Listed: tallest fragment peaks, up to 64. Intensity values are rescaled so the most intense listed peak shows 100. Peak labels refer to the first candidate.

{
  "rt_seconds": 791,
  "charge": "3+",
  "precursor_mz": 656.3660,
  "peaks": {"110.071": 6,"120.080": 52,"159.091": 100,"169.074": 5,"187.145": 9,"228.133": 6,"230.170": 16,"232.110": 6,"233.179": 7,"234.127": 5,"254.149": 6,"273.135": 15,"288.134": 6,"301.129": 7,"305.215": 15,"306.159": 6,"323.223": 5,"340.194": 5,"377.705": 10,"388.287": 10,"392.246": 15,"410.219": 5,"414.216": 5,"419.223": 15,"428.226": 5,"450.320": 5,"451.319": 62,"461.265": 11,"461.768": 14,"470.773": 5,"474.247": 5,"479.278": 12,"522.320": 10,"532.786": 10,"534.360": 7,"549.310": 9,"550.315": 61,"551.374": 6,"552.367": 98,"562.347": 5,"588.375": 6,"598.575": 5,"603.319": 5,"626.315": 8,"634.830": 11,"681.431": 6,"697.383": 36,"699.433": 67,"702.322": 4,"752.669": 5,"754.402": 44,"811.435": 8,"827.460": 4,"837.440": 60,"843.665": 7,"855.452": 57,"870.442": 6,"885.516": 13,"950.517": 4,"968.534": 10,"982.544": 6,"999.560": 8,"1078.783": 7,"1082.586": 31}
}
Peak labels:
y1: 451.319
y2: 552.367
y3: 699.433
y4: 885.516
y5: 999.560
b1: 392.246
b2: 479.278
b3: 550.315
b4: 697.383
b5: 754.402
b6: 855.452
b7: 968.534
b8: 1082.586
y2-H2O: 534.360
y3-H2O: 681.431
b2-H2O: 461.265
b6-H2O: 837.440
b7-H2O: 950.517
a3: 522.320
a6: 827.460
internal LN: 228.133
internal NW-CO: 273.135
internal NW: 301.129
internal LNW: 414.216
imm(F): 120.080
imm(W): 159.091
intact tag: 305.215
Possible identities:
1. [TMTpro]-SSAFGTLNWFTK[TMTpro] 0.99
Mods: a TMTpro tag on the N-terminus and a TMTpro tag on K12 | Molecular formula: C80[13C]14H141N17[15N]4O24 | Calculated monoisotopic mass: 1966.0809 Da | Explained intensity: 76% | Bonds covered: 11 of 11 | Observed mass: 1966.076 Da | Stretches of unproven order: none

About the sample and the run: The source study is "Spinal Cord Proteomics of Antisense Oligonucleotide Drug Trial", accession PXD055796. The sample was obtained from Homo sapiens. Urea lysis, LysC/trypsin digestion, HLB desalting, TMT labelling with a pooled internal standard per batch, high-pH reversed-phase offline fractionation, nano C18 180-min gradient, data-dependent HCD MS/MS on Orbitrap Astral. The sample: run type: fraction series; material: spinal cord tissue; extract: high-pH reversed-phase peptide fraction; fraction: 43. For digestion, trypsin was used. Acquired on Orbitrap Astral with HCD.